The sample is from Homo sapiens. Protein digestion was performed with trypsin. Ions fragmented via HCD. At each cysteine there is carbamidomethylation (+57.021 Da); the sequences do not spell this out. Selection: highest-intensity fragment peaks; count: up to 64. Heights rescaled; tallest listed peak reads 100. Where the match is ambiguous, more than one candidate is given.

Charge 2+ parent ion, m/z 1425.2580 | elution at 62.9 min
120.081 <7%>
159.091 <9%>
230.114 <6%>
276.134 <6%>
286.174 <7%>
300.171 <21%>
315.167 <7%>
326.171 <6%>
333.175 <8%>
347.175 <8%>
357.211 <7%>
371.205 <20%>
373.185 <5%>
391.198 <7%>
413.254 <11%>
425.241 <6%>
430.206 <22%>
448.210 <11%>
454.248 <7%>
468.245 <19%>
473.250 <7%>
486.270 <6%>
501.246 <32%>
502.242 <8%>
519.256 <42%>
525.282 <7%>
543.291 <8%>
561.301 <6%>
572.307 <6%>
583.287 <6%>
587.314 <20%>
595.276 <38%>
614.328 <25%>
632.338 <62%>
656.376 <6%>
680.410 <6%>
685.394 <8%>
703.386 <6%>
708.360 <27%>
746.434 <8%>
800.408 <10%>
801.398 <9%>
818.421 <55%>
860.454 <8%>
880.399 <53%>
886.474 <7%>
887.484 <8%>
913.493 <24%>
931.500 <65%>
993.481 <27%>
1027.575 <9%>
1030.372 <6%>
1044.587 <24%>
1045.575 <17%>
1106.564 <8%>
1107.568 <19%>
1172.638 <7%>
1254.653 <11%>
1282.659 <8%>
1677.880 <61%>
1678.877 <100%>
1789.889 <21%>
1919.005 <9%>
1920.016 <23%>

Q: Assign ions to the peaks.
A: y3 = 333.175, y4 = 448.210, y5 = 595.276, y6 = 708.360, y8 = 880.399, y9 = 993.481, y10 = 1106.564, y15 = 1677.880, y17 = 1919.005, b3 = 347.175, b5 = 519.256, b6 = 632.338, b7 = 818.421, b8 = 931.500, b9 = 1044.587, b10 = 1172.638, y3-H2O = 315.167, b4-H2O = 430.206, b5-H2O = 501.246, b6-H2O = 614.328, b7-H2O = 800.408, b7-NH3 = 801.398, b8-H2O = 913.493, b9-NH3 = 1027.575, QT internal = 230.114, FQ internal = 276.134, TAL internal = 286.174, LW internal = 300.171, PEV internal = 326.171, ALW internal = 371.205, LWL internal = 413.254, PEVV internal = 425.241, LQPE internal = 468.245, PEVVF internal = 572.307, PEVVFI internal = 685.394, immonium F = 120.081, immonium W = 159.091, y15 M+1 = 1678.877

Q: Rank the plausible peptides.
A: AFQTALWLLQPEVVFILGDIFDEGK, probability 0.99